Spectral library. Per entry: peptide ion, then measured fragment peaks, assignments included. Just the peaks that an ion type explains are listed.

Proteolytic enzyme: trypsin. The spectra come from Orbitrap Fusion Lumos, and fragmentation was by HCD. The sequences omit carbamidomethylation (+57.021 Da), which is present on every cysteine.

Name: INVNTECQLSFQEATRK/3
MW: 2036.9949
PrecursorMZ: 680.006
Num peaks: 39
120.081 12 imm. F
129.103 11 y1-H2O
147.113 7 y1
173.129 5 int. LS-CO
183.114 20 int. LS-H2O
186.125 16 int. NV-CO
200.140 12 a2
201.124 6 int. LS
211.109 23 b2-NH3
214.119 12 int. NV
216.099 5 int. NT
228.135 100 b2
289.098 4 int. CQ
327.204 14 b3
404.263 5 y3
458.274 8 y4-NH3
475.301 10 y4
604.342 10 y5
674.335 5 precursor-NH3³⁺
684.343 21 y11²⁺
732.403 13 y6
739.861 5 y12-H2O²⁺
748.865 19 y12²⁺
790.386 4 y13-H2O²⁺
799.388 43 y13²⁺
847.404 9 y14-H2O²⁺
847.901 22 y14-NH3²⁺
856.410 89 y14²⁺
879.470 13 y7
896.939 9 y15-H2O²⁺
897.437 15 y15-NH3²⁺
905.944 87 y15²⁺
953.959 4 y16-H2O²⁺
954.454 15 y16-NH3²⁺
962.966 51 y16²⁺
966.503 33 y8
1079.587 11 y9
1207.646 6 y10
1367.676 6 y11
Certainty: 99%

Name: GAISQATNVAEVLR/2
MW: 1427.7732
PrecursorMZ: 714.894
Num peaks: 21
101.071 22 a2
102.055 10 imm. E
129.066 10 b2
175.120 55 y1
242.151 32 b3
287.136 9 int. SQA
288.204 19 y2
311.173 15 b4-H2O
329.184 26 b4
387.273 16 y3
516.317 16 y4
528.280 8 b6
587.354 56 y5
686.423 20 y6
800.466 47 y7
901.514 92 y8
955.534 7 y9-NH3
972.551 100 y9
1100.610 30 y10
1170.623 10 y11-NH3
1187.641 41 y11
Certainty: 99%

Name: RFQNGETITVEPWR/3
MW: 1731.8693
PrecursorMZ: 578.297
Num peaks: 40
102.056 9 imm. E
120.081 14 imm. F
159.077 9 int. GE-CO
159.092 4 imm. W
173.129 33 int. TV-CO
175.120 23 y1
183.114 4 int. TV-H2O
187.072 4 int. GE
187.145 17 int. TI-CO
197.129 6 int. TI-H2O
201.124 18 int. TV
215.140 10 int. TI
229.119 5 int. VE
229.630 5 y3²⁺
302.155 5 b5²⁺
408.196 7 b7-H2O²⁺
417.201 11 b7²⁺
432.238 11 b3
441.227 6 y3-NH3
458.253 56 y3
515.262 11 b9-H2O²⁺
524.267 11 b9²⁺
546.281 7 b4
569.287 6 y4-H2O
572.297 3 precursor-H2O³⁺
587.297 52 y4
603.303 12 b5
686.365 49 y5
704.352 5 a6
732.348 35 b6
787.413 100 y6
805.398 6 a7
815.383 30 b7-H2O
833.394 54 b7
900.497 15 y7
918.483 8 a8
946.478 18 b8
1001.544 9 y8
1029.515 11 b9-H2O
1047.526 6 b9
Certainty: 99%

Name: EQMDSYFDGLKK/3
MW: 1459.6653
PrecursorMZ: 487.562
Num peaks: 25
101.071 11 imm. Q
102.056 11 a1
104.053 23 imm. M
120.081 70 imm. F
129.103 100 y1-H2O
130.087 22 y1-NH3
136.076 70 imm. Y
147.113 39 y1
240.099 44 b2-H2O
258.110 6 b2
275.209 14 y2
334.109 8 int. MDS
354.210 7 y6²⁺
435.742 10 y7²⁺
445.316 23 y4
479.258 17 y8²⁺
527.767 8 y9-H2O²⁺
536.772 24 y9²⁺
560.343 32 y5
602.292 19 y10²⁺
657.809 7 y11-NH3²⁺
707.412 42 y6
870.475 11 y7
957.507 14 y8
1072.536 10 y9
Certainty: 99%

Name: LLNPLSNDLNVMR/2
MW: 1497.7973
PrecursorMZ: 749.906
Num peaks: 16
175.120 46 y1
199.181 89 a2
227.176 62 b2
306.161 16 y2
315.167 12 int. LSN
325.189 22 int. LNP
341.220 31 b3
519.272 17 y4
579.802 49 y10²⁺
632.357 22 y5
747.386 13 y6
861.434 35 y7
948.459 90 y8
1061.543 25 y9
1158.596 100 y10
1272.639 17 y11
Certainty: 99%